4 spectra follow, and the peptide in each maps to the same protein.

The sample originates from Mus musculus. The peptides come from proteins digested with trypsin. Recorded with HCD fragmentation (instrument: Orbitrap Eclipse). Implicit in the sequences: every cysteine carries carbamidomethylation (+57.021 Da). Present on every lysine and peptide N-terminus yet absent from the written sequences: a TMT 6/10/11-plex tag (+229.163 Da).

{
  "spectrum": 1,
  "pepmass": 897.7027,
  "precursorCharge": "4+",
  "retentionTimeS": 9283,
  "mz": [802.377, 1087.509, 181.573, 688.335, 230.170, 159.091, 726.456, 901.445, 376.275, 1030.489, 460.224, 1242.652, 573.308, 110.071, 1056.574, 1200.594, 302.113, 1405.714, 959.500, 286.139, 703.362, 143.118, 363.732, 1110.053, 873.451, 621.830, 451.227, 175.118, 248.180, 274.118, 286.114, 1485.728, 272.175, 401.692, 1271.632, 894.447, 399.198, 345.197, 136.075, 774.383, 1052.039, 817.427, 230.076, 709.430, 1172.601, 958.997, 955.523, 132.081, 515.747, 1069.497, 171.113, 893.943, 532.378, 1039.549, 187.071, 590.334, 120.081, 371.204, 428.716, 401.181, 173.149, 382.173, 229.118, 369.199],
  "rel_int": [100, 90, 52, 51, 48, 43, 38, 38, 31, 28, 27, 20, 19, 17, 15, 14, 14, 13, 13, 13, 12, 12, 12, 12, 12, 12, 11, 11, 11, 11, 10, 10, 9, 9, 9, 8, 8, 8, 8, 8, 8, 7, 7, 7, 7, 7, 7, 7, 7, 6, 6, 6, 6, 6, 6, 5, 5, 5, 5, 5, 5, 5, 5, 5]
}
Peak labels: 110.07: imm. H; 136.08: imm. Y; 143.12: GI-CO internal; 159.09: imm. W; 171.11: GI internal; 187.07: EG internal; 229.12: DL internal; 230.08: DN internal; 230.17: cleaved tag; 274.12: DW-CO internal; 286.11: GNN internal; 286.14: VEG internal; 302.11: DW internal; 345.20: b1; 363.73: y4++; 376.28: y1; 399.20: IGNN internal; 401.18: VDW internal; 460.22: b2; 532.38: y2; 573.31: b3; 621.83: y8++; 688.34: b4; 703.36: y9++; 709.43: y4-NH3; 726.46: y4; 774.38: a5; 802.38: b5; 873.45: a6; 893.94: y13-NH3++; 894.45: y13-NH3++ isotope; 901.45: b6; 955.52: y6; 959.00: y14++; 959.50: y14++ isotope; 1030.49: b7; 1039.55: y7-NH3; 1052.04: y15++; 1056.57: y7; 1069.50: b8-H2O; 1087.51: b8; 1172.60: a9; 1200.59: b9; 1242.65: y8; 1271.63: b10; 1405.71: y9; 1485.73: b12
Rank 1: DDLDNVEGIAVDWIGNNLYWTNDGHRK
Probability: 99%
Lower-ranked matches: none close

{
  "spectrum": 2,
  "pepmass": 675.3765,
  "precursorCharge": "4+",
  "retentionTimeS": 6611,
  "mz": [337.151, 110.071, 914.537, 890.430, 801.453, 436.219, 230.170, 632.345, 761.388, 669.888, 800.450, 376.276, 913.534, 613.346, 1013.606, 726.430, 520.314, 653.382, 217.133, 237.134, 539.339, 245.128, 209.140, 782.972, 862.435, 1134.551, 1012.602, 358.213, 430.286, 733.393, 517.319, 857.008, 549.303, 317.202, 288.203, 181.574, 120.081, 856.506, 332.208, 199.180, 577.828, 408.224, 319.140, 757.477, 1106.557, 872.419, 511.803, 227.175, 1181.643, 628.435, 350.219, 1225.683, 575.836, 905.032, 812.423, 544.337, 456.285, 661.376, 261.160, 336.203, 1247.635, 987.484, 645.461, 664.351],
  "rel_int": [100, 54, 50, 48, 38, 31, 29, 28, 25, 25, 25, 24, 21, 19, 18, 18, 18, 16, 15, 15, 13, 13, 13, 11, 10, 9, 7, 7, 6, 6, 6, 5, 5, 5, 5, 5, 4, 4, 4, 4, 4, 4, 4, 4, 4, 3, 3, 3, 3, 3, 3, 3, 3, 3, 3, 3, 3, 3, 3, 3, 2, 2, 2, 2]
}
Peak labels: 110.07: imm. H; 120.08: imm. F; 199.18: LI-CO internal; 217.13: PF-CO internal; 227.18: LI internal; 230.17: cleaved tag; 245.13: PF internal; 261.16: FL internal; 317.20: b1; 358.21: PFL internal; 376.28: y1; 430.29: b2; 456.29: y5++; 511.80: y6-NH3++; 517.32: b3; 520.31: y6++; 577.83: y7++; 613.35: y8++; 628.44: y3-NH3; 632.35: b4; 645.46: y3; 661.38: y9-NH3++; 669.89: y9++; 726.43: y10++; 733.39: a5; 757.48: y4-NH3; 761.39: b5; 782.97: y11++; 856.51: y12++; 857.01: y12++ isotope; 862.44: a6; 872.42: b6-H2O; 890.43: b6; 905.03: y13++; 987.48: b7; 1106.56: a8; 1134.55: b8; 1225.68: y8; 1247.64: b9
Rank 1: SLSDEEPFLILADQHEIRK
Probability: 99%
Lower-ranked matches: none close

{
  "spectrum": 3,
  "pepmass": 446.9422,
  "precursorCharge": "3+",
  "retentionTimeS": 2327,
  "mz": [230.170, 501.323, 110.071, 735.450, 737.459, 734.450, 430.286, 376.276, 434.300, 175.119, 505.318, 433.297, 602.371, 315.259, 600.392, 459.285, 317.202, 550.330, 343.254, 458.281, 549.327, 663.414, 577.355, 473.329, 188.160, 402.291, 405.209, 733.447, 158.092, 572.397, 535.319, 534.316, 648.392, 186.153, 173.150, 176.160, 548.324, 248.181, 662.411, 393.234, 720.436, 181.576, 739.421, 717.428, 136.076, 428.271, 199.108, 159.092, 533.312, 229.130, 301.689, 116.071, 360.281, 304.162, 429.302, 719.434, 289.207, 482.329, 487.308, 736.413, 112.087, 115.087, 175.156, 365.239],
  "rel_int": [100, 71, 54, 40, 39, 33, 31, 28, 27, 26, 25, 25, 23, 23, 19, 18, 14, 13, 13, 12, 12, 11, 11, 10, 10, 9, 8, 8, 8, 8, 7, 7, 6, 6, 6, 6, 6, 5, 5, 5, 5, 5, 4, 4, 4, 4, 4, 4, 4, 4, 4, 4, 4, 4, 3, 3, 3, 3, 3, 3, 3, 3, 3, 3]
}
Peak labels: 110.07: imm. H; 230.17: cleaved tag; 289.21: a1; 301.69: y3++; 317.20: b1; 376.28: y1; 402.29: a2; 430.29: b2; 473.33: a3; 487.31: y2-H2O; 501.32: b3; 505.32: y2; 572.40: a4; 600.39: b4; 602.37: y3; 719.43: b5-H2O
Rank 1: SIAVHPEK
Probability: 99%
Lower-ranked matches: none close

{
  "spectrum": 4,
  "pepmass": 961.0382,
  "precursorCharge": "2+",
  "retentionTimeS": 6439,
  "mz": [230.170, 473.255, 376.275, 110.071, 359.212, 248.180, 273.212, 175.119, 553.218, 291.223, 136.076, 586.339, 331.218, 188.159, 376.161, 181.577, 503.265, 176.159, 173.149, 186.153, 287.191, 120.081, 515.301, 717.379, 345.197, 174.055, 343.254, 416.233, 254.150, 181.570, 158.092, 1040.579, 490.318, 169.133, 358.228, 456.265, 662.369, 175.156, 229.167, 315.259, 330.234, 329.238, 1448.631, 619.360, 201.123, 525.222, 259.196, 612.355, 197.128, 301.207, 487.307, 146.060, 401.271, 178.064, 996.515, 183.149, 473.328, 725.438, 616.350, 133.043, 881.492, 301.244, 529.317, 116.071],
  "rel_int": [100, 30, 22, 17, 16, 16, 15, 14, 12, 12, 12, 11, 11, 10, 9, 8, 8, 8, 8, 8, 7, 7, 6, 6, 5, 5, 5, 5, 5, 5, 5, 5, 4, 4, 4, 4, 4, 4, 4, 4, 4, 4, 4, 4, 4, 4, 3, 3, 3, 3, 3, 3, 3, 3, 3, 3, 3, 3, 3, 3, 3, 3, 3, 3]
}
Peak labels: 136.08: imm. Y; 230.17: cleaved tag; 331.22: a1; 359.21: b1; 376.28: y1; 456.27: b2; 490.32: y2; 612.36: b4; 619.36: y3; 725.44: b5; 881.49: y5; 996.52: y6; 1040.58: b8
Rank 1: EPVGLSIDYVENK
Probability: 99%
Lower-ranked matches: none close

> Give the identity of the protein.
Low-density lipoprotein receptor-related protein 1B (Lrp1b, Q9JI18).